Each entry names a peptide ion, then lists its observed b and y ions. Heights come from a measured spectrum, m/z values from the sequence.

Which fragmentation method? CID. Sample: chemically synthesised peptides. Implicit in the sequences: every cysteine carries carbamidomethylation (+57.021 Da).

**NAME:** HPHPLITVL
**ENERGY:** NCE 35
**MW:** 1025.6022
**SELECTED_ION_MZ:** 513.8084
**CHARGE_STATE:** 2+
M/Z	relative abundance (%)	Ion
231.170	19	y2
235.119	41	b2
332.218	15	y3
348.203	15	b6^2+
372.178	7	b3
398.727	81	b7^2+
445.302	7	y4
448.261	100	b8^2+
582.315	11	b5
655.439	15	y6
695.399	52	b6
792.498	30	y7
796.446	48	b7
889.551	7	y8
895.515	22	b8

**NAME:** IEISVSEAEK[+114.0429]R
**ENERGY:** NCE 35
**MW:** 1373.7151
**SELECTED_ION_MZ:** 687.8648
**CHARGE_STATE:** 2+
M/Z	relative abundance (%)	Ion
243.134	21	b2
356.218	10	b3
417.257	21	y2
443.250	5	b4
466.743	5	y7^2+
510.259	6	y8^2+
542.318	8	b5
546.299	17	y3
566.801	49	y9^2+
600.809	2	b10^2+
617.337	28	y4
629.350	4	b6
631.323	16	y10^2+
746.379	21	y5
758.393	3	b7
829.430	2	b8
833.411	100	y6
932.480	19	y7
958.473	4	b9
1019.512	40	y8
1132.596	15	y9
1200.611	6	b10

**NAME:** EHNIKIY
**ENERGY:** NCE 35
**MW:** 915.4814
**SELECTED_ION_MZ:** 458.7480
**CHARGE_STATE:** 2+
M/Z	relative abundance (%)	Ion
182.081	92	y1
267.109	38	b2
295.165	53	y2
311.669	9	b5^2+
368.211	37	b6^2+
381.152	13	b3
394.227	35	y6^2+
423.260	100	y3
494.236	22	b4
536.344	22	y4
622.331	26	b5
650.387	95	y5
735.415	36	b6

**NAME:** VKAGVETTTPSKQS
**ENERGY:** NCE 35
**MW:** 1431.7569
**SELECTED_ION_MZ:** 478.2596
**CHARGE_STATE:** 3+
M/Z	relative abundance (%)	Ion
228.171	3	b2
234.108	2	y2
273.648	44	y5^2+
324.172	12	y6^2+
343.198	2	b7^2+
356.229	7	b4
362.203	2	y3
374.695	2	y7^2+
393.721	7	b8^2+
425.219	14	y8^2+
444.245	47	b9^2+
449.235	5	y4
455.298	3	b5
536.288	2	b11^2+
546.288	100	y5
567.786	1	y11^2+
584.340	3	b6
600.335	14	b12^2+
603.304	7	y12^2+
647.336	10	y6
664.364	45	b13^2+
667.352	3	y13^2+
685.388	4	b7
748.384	2	y7
786.436	6	b8
887.483	13	b9

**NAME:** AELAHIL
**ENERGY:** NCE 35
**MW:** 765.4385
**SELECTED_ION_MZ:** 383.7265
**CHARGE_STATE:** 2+
M/Z	relative abundance (%)	Ion
132.102	1	y1
201.087	52	b2
245.186	1	y2
283.687	2	y5^2+
314.171	12	b3
318.179	2	b6^2+
348.208	2	y6^2+
453.282	23	y4
522.267	1	b5
566.366	100	y5
635.351	4	b6
695.409	2	y6

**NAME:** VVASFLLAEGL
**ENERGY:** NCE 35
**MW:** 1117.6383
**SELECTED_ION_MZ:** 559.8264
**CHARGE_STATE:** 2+
M/Z	relative abundance (%)	Ion
189.123	12	y2
199.144	3	b2
270.181	3	b3
318.166	12	y3
357.213	4	b4
389.203	82	y4
502.287	100	y5
504.282	20	b5
615.371	35	y6
617.366	96	b6
730.450	100	b7
762.440	6	y7
801.487	37	b8
849.472	6	y8
920.509	4	y9
930.529	35	b9
987.551	17	b10

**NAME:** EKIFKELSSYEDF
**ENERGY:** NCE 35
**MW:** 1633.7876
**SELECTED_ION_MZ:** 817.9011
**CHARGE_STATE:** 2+
M/Z	relative abundance (%)	Ion
258.145	3	b2
281.113	4	y2
371.229	12	b3
388.221	3	b6^2+
410.156	7	y3
488.279	4	b8^2+
518.297	11	b4
531.795	2	b9^2+
559.256	4	y9^2+
573.219	12	y4
613.327	5	b10^2+
632.790	4	y10^2+
646.392	10	b5
660.251	14	y5
677.848	23	b11^2+
689.332	5	y11^2+
735.362	100	b12^2+
747.283	18	y6
753.380	15	y12^2+
775.435	12	b6
860.367	6	y7
888.519	30	b7
975.551	17	b8
989.410	9	y8
1062.583	15	b9
1117.505	16	y9
1225.646	13	b10
1264.573	25	y10
1354.689	7	b11
1377.657	14	y11

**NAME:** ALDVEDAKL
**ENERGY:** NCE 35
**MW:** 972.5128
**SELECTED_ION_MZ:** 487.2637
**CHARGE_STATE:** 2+
M/Z	relative abundance (%)	Ion
185.128	27	b2
260.197	11	y2
300.155	18	b3
331.234	10	y3
337.690	2	y6^2+
395.203	7	y7^2+
399.224	29	b4
421.716	98	b8^2+
446.261	15	y4
451.745	7	y8^2+
528.266	9	b5
575.304	35	y5
643.293	9	b6
674.372	20	y6
714.330	22	b7
789.399	100	y7
842.425	40	b8

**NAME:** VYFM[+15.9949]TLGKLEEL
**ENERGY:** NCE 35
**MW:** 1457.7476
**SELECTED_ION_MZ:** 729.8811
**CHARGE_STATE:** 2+
M/Z	relative abundance (%)	Ion
261.145	6	y2
263.139	3	b2
344.697	2	y6^2+
390.187	6	y3
401.239	1	y7^2+
410.207	3	b3
451.763	3	y8^2+
503.271	9	y4
525.281	3	y9^2+
535.291	3	b9^2+
557.243	15	b4
598.815	29	y10^2+
599.812	39	b10^2+
631.366	11	y5
658.291	27	b5
664.334	100	b11^2+
680.347	18	y11^2+
688.388	36	y6
771.375	20	b6
801.472	5	y7
828.396	10	b7
902.519	8	y8
956.491	17	b8
1069.575	27	b9
1196.623	3	y10
1198.618	47	b10
1327.660	5	b11

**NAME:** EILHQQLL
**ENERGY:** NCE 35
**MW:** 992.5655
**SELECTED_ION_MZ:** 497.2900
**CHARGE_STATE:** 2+
M/Z	relative abundance (%)	Ion
243.134	8	b2
245.186	34	y2
311.171	2	b5^2+
356.218	3	b3
373.245	4	y3
375.201	6	b6^2+
376.227	8	y6^2+
431.743	100	b7^2+
432.769	38	y7^2+
621.336	7	b5
638.362	7	y5
749.394	35	b6
751.446	13	y6
862.478	30	b7

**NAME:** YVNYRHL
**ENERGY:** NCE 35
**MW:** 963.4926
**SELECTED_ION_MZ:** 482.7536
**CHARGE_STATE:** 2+
M/Z	relative abundance (%)	Ion
263.139	18	b2
269.161	5	y2
351.688	29	y5^2+
377.182	6	b3
401.222	16	y6^2+
417.206	35	b6^2+
425.262	8	y3
588.325	17	y4
696.346	8	b5
702.368	100	y5
801.437	3	y6
833.405	6	b6

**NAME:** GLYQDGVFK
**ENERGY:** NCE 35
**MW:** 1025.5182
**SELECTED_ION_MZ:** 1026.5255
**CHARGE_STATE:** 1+
M/Z	relative abundance (%)	Ion
294.181	6	y2
334.176	3	b3
393.250	5	y3
450.271	100	y4
462.235	7	b4
565.298	31	y5
577.262	13	b5
634.283	4	b6
693.357	18	y6
733.352	38	b7
856.420	48	y7
880.420	21	b8
969.504	2	y8

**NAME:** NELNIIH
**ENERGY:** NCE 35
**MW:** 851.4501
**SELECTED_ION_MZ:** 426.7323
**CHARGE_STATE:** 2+
M/Z	relative abundance (%)	Ion
156.077	3	y1
244.093	46	b2
269.161	7	y2
357.177	18	b3
369.711	3	y6^2+
382.245	9	y3
471.220	3	b4
496.288	36	y4
584.304	3	b5
609.372	100	y5
697.388	2	b6
738.414	1	y6

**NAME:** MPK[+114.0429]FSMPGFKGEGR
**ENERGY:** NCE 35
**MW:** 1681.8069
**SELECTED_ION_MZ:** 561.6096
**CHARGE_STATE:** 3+
M/Z	relative abundance (%)	Ion
229.101	5	b2
232.140	36	y2
273.653	14	y5^2+
347.188	9	y6^2+
375.698	9	y7^2+
418.204	64	y4
424.225	100	y8^2+
467.220	27	b7^2+
471.238	41	b3
489.745	18	y9^2+
495.730	9	b8^2+
533.261	86	y10^2+
546.299	68	y5
606.795	82	y11^2+
618.307	14	b4
661.823	9	b11^2+
693.368	9	y6
705.339	18	b5
726.344	36	b12^2+
727.864	100	y12^2+
750.389	18	y7
754.855	9	b13^2+
776.390	91	y13^2+
836.379	23	b6
847.442	27	y8
1137.522	9	b9